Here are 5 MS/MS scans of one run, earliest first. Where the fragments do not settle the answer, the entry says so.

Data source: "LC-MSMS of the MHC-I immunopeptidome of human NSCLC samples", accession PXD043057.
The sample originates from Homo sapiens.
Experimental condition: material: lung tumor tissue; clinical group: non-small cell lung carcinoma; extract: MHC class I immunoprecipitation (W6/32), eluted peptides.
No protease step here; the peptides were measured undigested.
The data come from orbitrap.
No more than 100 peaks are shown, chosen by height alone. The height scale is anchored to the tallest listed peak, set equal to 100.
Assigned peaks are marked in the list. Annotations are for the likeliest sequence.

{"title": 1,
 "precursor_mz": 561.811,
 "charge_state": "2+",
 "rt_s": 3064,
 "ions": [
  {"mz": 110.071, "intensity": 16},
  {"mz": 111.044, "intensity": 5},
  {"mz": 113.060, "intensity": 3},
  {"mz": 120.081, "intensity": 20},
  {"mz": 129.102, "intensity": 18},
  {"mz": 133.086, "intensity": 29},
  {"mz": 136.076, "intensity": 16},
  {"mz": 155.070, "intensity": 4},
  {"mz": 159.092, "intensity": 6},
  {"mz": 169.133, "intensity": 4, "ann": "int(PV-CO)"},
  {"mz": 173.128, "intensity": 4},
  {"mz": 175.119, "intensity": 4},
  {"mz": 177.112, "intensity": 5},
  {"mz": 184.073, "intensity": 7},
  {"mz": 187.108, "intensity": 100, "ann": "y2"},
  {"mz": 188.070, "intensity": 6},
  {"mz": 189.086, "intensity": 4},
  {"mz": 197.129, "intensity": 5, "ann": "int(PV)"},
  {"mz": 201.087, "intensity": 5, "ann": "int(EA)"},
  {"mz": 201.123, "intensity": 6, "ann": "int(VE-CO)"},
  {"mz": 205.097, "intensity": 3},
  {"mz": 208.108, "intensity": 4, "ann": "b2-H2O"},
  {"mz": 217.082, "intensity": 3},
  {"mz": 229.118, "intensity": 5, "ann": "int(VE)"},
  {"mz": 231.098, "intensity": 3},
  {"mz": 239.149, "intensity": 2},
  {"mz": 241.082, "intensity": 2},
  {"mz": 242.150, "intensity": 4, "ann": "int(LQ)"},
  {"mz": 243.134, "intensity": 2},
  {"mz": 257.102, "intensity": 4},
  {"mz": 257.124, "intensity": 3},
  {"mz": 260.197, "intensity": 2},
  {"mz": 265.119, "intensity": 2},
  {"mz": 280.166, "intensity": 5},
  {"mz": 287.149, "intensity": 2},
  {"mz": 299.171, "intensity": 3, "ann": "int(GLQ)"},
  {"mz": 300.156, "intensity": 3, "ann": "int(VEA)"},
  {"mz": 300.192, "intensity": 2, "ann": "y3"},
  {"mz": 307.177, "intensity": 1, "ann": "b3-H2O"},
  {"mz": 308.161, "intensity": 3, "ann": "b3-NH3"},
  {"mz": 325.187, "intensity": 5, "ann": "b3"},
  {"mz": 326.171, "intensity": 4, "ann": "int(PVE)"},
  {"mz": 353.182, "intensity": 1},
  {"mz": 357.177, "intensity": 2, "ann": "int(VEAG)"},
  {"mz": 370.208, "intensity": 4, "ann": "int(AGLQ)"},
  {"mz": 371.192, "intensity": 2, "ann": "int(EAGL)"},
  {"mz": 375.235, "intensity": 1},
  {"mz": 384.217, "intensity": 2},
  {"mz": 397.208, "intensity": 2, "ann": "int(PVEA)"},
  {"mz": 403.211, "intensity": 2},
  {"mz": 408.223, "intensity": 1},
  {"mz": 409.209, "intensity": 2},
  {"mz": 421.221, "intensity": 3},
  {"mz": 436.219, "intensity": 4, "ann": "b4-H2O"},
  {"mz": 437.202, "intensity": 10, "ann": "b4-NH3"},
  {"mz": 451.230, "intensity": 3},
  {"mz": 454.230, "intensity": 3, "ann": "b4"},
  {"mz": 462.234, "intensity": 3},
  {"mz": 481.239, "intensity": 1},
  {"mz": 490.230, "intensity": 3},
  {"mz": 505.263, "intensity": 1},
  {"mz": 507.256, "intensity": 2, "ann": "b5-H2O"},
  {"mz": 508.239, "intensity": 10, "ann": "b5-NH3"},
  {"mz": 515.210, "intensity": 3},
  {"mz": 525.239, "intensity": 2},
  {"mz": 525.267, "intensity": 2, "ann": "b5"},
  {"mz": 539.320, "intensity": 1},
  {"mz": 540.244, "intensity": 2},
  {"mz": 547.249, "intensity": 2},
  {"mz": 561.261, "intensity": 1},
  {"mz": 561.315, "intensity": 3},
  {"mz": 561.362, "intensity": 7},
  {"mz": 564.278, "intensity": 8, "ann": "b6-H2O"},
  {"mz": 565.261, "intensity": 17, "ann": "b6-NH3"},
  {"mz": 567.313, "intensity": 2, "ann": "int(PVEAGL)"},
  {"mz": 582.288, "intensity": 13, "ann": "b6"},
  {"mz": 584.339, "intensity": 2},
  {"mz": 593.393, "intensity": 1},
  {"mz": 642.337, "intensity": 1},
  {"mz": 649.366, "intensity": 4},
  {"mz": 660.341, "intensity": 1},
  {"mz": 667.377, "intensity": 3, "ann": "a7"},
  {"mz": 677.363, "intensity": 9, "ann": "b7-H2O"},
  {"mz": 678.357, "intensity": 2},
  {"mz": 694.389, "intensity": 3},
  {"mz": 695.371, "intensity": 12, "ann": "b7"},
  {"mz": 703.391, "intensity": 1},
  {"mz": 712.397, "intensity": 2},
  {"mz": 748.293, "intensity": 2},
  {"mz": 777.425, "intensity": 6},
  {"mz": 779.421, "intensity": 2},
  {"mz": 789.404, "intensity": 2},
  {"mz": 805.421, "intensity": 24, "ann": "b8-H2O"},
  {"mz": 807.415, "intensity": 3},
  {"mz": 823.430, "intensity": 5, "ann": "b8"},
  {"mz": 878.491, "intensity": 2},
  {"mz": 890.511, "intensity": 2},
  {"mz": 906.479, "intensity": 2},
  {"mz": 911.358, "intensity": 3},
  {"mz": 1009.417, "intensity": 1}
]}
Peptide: QPVEAGLQIPA
How sure: near certain, 99%
Other candidates: none
PTMs: none | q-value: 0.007

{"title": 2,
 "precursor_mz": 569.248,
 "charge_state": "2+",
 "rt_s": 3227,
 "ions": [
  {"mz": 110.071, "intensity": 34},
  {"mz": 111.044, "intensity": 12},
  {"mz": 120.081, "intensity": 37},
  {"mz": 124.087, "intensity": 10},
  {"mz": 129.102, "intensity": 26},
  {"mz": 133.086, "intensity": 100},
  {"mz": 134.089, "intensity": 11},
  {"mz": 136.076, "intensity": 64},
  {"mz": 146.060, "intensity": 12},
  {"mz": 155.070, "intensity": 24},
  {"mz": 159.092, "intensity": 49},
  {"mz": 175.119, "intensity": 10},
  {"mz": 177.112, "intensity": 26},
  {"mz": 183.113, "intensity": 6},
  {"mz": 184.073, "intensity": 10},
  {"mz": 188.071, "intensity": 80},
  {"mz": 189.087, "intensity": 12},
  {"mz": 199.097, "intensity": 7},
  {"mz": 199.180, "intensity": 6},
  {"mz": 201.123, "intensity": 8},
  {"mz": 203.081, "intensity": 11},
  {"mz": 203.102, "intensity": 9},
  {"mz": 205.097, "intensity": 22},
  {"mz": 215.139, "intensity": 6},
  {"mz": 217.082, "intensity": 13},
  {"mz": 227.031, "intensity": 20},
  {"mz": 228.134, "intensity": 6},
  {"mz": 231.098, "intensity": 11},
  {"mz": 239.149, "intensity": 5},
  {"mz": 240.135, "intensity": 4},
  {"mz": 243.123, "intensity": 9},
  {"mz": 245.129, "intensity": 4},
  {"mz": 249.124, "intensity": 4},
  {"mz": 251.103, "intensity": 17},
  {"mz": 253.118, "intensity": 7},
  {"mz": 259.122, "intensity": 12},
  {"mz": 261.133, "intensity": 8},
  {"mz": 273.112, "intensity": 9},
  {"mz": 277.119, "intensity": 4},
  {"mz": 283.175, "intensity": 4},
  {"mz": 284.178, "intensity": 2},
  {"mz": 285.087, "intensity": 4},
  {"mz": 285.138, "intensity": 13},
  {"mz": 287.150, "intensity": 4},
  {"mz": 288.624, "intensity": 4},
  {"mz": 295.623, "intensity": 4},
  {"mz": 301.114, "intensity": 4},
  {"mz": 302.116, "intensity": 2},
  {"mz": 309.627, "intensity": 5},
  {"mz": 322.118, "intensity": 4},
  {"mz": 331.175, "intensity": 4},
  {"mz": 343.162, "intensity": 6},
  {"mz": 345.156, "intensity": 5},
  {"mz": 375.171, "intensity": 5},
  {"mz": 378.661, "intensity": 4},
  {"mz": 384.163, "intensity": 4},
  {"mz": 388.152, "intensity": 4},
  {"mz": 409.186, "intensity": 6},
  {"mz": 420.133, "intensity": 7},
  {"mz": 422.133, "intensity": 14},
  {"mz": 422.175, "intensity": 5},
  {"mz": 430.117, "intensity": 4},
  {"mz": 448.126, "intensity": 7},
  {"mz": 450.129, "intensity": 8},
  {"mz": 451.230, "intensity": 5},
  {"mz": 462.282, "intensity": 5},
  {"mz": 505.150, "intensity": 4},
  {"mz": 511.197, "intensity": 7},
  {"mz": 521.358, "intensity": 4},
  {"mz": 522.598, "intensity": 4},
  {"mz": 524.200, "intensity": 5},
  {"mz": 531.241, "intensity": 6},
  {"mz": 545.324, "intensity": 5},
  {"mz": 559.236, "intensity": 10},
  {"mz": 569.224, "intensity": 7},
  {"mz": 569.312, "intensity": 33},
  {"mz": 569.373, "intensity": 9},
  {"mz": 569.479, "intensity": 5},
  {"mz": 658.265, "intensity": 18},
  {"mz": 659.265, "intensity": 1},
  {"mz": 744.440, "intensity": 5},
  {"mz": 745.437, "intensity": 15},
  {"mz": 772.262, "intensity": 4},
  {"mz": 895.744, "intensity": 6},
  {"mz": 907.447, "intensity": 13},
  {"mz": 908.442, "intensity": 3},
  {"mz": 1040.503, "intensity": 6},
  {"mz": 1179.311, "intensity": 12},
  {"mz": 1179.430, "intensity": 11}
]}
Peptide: unknown

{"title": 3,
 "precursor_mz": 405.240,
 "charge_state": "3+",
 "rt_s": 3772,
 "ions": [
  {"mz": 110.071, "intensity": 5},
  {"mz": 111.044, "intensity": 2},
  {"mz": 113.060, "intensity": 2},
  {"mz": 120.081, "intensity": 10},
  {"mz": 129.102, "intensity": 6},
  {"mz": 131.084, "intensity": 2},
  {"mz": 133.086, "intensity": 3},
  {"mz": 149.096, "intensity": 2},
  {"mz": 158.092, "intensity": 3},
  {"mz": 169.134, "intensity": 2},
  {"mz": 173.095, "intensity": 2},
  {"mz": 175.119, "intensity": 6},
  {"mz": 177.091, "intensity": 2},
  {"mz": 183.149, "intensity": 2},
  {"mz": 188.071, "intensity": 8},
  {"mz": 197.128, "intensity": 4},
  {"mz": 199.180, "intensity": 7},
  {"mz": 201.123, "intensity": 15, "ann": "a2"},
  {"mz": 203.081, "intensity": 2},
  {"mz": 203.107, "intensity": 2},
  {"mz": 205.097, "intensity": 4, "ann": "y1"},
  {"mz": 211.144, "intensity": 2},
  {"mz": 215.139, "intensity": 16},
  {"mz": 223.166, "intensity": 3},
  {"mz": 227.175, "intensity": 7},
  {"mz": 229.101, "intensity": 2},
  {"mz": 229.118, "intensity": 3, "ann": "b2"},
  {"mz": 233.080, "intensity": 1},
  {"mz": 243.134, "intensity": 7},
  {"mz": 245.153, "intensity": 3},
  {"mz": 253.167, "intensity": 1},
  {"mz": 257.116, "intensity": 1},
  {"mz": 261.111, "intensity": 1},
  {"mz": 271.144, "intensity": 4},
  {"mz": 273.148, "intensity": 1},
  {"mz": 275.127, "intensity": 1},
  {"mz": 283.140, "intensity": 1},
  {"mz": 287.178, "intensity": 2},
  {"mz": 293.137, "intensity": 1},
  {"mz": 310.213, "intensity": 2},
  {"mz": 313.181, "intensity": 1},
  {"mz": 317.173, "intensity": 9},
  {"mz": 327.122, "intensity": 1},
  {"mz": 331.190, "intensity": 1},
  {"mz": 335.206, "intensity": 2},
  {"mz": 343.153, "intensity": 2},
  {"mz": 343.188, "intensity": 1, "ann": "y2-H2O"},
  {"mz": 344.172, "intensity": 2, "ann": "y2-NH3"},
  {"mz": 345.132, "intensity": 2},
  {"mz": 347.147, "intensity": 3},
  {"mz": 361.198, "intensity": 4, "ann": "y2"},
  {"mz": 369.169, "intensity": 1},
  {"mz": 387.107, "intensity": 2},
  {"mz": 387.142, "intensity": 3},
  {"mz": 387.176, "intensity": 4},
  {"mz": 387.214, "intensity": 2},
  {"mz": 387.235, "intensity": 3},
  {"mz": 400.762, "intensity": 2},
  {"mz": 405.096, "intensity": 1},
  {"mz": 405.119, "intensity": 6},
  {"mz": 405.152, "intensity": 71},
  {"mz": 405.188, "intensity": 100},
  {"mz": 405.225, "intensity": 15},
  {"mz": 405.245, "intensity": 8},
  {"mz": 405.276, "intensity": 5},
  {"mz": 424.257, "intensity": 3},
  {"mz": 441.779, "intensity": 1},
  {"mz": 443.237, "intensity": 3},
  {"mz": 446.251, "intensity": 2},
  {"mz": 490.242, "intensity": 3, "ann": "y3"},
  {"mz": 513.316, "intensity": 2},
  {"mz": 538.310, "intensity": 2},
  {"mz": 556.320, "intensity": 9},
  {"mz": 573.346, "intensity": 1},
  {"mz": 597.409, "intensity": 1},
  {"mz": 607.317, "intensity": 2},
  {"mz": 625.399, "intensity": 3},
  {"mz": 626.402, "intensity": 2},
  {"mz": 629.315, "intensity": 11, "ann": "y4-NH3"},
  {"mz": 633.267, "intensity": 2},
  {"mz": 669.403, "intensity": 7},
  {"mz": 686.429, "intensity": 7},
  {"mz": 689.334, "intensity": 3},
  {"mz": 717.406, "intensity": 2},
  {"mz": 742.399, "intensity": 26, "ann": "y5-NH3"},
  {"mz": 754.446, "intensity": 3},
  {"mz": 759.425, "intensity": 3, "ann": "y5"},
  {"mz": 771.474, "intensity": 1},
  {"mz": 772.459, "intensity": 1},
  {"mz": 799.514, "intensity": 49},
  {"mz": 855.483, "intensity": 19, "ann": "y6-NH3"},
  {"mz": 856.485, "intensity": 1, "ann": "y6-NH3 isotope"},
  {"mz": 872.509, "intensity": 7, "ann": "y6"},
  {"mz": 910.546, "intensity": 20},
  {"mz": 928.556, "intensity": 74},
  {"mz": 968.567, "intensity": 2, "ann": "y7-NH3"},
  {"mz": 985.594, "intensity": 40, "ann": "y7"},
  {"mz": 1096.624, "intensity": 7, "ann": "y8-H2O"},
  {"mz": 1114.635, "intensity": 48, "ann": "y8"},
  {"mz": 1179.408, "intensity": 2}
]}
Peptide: VELLLRERW
How sure: near certain, 99%
Other candidates: none
PTMs: none | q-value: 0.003

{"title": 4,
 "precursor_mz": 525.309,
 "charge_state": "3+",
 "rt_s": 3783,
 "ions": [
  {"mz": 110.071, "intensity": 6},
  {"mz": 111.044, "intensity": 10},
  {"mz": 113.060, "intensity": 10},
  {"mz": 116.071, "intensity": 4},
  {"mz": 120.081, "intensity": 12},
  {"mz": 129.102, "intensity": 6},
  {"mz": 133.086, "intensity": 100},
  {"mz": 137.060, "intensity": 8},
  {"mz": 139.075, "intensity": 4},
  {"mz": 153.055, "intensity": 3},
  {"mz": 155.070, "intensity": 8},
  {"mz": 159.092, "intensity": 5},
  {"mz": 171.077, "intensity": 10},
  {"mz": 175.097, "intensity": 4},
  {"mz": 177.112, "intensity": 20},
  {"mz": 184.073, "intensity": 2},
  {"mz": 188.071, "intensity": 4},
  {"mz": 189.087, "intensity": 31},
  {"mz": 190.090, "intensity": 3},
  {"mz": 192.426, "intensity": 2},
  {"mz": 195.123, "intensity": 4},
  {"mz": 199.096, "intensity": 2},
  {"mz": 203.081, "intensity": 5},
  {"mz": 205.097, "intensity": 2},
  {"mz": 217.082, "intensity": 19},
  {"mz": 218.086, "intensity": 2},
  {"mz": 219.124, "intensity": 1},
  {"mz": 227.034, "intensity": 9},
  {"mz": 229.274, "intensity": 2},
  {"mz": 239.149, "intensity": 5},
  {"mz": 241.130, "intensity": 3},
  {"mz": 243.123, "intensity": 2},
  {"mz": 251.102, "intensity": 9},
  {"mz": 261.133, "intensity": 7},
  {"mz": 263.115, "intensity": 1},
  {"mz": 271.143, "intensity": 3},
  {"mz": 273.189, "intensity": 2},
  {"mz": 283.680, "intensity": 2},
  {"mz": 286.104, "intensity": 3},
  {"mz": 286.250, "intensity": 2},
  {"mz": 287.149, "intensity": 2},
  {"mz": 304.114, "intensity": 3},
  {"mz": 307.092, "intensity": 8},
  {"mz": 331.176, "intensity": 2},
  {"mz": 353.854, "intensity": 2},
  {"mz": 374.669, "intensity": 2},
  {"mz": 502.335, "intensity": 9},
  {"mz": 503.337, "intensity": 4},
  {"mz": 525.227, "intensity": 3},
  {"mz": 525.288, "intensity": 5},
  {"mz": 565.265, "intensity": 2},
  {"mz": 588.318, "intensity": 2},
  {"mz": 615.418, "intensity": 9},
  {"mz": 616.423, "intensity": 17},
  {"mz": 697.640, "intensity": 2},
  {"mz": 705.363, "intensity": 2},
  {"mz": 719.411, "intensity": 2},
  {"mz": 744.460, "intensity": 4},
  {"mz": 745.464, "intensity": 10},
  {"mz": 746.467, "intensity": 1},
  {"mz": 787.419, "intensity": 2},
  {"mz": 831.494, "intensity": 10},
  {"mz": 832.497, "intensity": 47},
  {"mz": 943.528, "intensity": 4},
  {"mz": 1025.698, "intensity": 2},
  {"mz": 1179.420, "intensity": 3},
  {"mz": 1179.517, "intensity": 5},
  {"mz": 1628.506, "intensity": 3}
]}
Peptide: not identified
Seems to contain ions of: SESELTRLL (2+, m/z 524.29): 217.08: b2 | 304.11: b3 | 502.34: y4 | 615.42: y5 | 744.46: y6 | 831.49: y7

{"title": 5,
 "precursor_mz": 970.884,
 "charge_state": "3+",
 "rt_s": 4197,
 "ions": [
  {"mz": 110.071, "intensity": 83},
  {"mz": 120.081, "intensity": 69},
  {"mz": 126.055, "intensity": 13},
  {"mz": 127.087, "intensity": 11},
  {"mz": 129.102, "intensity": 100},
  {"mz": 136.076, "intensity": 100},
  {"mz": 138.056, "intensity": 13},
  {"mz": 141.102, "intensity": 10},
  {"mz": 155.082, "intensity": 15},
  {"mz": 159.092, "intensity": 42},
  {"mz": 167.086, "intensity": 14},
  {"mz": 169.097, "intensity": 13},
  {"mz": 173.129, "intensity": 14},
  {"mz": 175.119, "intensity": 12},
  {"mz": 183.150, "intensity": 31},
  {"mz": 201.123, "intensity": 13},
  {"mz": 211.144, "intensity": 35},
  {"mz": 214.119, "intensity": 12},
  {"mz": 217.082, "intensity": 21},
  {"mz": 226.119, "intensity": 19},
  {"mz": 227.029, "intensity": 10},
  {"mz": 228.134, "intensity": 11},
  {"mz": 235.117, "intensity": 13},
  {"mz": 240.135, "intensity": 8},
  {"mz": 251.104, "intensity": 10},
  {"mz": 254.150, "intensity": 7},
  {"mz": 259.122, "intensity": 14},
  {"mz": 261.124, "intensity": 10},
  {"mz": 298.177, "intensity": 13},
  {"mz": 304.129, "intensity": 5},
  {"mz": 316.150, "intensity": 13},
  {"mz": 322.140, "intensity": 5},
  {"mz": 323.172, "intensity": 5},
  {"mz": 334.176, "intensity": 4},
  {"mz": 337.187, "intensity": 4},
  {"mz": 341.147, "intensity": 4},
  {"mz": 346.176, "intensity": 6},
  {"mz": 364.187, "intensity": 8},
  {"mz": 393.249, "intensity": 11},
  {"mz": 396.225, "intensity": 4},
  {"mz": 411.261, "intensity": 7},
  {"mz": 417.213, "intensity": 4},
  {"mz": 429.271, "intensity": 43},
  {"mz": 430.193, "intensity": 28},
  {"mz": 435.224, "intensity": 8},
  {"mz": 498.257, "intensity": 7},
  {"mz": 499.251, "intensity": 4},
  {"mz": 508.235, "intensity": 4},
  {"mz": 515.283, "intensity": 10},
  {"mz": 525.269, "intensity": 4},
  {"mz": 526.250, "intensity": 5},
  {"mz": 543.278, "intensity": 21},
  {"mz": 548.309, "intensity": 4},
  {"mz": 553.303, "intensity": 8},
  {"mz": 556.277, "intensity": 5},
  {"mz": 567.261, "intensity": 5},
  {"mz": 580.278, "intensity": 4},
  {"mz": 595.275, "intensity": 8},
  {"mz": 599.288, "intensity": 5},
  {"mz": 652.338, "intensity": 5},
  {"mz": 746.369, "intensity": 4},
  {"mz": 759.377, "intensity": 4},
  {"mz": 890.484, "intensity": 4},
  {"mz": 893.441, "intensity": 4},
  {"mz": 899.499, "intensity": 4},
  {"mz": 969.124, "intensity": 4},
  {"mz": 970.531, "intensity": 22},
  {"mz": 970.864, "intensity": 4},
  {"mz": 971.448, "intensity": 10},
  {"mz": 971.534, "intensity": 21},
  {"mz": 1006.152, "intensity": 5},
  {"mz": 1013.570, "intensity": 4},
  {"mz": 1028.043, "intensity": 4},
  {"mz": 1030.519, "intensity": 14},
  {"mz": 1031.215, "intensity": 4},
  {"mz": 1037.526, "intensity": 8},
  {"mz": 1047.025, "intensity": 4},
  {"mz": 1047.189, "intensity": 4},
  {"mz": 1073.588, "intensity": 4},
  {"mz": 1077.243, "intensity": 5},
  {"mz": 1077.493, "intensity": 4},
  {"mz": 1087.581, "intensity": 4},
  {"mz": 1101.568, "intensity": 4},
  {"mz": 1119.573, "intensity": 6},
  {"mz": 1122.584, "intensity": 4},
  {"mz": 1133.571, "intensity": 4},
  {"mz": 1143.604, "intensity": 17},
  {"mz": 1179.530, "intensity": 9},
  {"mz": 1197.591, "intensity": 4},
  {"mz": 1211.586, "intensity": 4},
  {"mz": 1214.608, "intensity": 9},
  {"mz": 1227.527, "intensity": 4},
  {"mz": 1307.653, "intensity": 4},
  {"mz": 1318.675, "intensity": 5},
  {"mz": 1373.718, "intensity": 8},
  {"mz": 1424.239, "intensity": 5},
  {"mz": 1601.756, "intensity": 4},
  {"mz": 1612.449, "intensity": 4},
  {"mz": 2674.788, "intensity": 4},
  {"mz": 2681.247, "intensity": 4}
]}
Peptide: unknown